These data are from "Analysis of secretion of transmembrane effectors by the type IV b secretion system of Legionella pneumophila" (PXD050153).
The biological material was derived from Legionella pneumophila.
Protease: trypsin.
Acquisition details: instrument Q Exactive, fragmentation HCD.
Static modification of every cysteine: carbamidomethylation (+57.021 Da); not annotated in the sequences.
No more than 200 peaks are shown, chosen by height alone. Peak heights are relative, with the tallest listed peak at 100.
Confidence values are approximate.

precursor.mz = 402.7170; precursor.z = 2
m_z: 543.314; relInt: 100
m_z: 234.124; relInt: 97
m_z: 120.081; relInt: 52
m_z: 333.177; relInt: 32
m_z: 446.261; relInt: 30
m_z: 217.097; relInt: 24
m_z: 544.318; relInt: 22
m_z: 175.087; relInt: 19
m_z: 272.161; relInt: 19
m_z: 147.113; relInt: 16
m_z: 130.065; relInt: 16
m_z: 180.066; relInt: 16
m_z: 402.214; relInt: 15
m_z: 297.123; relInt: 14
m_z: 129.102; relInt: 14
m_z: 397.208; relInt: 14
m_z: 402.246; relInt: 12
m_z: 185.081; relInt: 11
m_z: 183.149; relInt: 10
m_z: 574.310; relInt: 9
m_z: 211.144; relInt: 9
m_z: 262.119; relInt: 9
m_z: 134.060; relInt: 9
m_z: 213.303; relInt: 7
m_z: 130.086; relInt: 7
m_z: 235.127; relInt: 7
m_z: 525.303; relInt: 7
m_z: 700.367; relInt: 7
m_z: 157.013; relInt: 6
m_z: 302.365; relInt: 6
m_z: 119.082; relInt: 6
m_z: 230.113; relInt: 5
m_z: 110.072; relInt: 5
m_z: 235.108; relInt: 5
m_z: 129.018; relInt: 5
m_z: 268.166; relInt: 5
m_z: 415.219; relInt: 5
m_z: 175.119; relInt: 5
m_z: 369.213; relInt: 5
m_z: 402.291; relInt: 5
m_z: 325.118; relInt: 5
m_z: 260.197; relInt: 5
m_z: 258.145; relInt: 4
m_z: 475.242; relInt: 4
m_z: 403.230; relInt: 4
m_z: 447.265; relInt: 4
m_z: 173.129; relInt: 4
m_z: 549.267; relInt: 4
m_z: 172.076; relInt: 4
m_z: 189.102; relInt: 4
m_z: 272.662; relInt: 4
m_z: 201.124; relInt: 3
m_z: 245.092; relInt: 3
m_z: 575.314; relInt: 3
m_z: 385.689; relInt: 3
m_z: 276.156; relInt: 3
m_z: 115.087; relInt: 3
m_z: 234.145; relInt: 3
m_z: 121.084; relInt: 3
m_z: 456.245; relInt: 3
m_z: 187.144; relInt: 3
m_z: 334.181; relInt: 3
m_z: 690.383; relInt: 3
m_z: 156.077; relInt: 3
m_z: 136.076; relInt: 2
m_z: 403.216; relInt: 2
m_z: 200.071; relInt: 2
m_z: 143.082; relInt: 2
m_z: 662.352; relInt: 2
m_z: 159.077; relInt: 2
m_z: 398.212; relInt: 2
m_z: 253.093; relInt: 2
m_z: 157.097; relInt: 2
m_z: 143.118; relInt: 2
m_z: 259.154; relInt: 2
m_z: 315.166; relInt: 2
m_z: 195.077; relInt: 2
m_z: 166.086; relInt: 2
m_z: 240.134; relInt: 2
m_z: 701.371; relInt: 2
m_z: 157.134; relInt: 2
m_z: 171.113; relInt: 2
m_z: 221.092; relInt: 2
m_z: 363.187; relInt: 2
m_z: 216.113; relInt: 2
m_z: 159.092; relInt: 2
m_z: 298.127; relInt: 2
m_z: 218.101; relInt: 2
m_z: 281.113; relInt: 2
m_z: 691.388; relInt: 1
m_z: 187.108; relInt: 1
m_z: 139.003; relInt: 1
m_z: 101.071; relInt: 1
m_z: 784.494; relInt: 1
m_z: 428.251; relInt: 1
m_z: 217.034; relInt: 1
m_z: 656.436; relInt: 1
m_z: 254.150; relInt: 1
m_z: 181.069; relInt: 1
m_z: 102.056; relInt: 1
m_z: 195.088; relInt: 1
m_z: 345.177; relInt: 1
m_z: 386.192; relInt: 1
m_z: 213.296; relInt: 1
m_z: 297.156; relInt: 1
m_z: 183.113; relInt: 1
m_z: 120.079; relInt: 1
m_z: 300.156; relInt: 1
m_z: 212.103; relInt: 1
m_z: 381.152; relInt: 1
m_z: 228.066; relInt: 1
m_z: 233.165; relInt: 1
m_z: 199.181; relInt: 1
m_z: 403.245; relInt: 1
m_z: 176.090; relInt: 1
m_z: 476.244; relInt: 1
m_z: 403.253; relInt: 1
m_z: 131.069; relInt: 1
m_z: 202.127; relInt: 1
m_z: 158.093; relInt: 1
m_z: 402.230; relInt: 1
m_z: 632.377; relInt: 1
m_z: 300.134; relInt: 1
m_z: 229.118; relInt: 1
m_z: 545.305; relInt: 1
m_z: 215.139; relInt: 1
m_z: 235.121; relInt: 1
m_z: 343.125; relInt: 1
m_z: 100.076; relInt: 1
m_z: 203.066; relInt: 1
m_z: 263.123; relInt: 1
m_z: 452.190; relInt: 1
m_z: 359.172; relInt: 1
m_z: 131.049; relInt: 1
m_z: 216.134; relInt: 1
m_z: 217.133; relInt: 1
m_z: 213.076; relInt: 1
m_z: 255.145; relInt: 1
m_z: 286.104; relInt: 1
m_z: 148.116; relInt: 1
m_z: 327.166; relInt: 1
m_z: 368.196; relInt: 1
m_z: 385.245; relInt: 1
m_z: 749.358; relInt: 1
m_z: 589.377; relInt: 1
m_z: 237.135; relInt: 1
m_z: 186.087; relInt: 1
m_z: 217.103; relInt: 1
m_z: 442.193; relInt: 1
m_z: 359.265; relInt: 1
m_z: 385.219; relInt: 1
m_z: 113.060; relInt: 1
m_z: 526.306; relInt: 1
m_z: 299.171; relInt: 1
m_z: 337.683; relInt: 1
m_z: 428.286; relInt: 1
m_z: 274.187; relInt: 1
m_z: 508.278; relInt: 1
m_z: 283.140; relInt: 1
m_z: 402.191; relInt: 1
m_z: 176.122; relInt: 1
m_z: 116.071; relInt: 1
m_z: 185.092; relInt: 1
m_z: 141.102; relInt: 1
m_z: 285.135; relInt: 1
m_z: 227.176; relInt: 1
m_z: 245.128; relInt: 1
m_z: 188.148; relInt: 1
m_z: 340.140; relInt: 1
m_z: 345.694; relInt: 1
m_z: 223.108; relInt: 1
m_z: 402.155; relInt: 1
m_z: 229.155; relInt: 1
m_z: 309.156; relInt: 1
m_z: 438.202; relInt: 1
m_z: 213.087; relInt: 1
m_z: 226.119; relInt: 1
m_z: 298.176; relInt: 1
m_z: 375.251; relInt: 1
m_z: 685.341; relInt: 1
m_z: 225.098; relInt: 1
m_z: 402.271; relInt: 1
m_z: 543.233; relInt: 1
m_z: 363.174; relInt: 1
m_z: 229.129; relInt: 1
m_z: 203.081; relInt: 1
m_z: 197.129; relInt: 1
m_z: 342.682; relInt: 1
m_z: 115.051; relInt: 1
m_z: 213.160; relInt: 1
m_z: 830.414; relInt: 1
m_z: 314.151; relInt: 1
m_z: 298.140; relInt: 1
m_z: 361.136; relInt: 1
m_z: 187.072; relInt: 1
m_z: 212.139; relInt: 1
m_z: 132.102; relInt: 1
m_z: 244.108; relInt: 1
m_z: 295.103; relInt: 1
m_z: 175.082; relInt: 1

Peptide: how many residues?
Number of residues: 7.

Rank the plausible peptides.
NFPLGEK
ID confidence: secure

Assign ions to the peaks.
y5 at 543.314, a2 at 234.124, Imm-F at 120.081, y3 at 333.177, y4 at 446.261, y5 isotope at 544.318, y5^2 at 272.161, y1 at 147.113, y1-H2O at 129.102, internal PLGE at 397.208, internal PL-CO at 183.149, internal PL at 211.144, b2 at 262.119, y1-NH3 at 130.086, y5-H2O at 525.303, internal PLG at 268.166, y2-H2O at 258.145, y4 isotope at 447.265, y5^2 isotope at 272.662, b2-NH3 at 245.092, y2 at 276.156, Imm-F isotope at 121.084, y3 isotope at 334.181, y6 at 690.383, internal GE-CO at 159.077, internal PLGE isotope at 398.212, internal LG-CO at 143.118, y3-H2O at 315.166, internal LG at 171.113, y6 isotope at 691.388, y4-H2O at 428.251, Imm-E at 102.056, internal LGE at 300.156, b2 isotope at 263.123, b3 at 359.172, internal FP-CO at 217.133, y1 isotope at 148.116, y5-H2O isotope at 526.306, internal FP at 245.128, y6^2 at 345.694, internal GE at 187.072, b2-H2O at 244.108

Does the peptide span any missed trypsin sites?
No missed sites.

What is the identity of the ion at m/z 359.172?
Ion b3 is the peak at m/z 359.172: the first 3 residues (NFP), charge 1+.

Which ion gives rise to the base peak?
m/z 543.314 is due to y5, that is, the last 5 residues (PLGEK), charge 1+.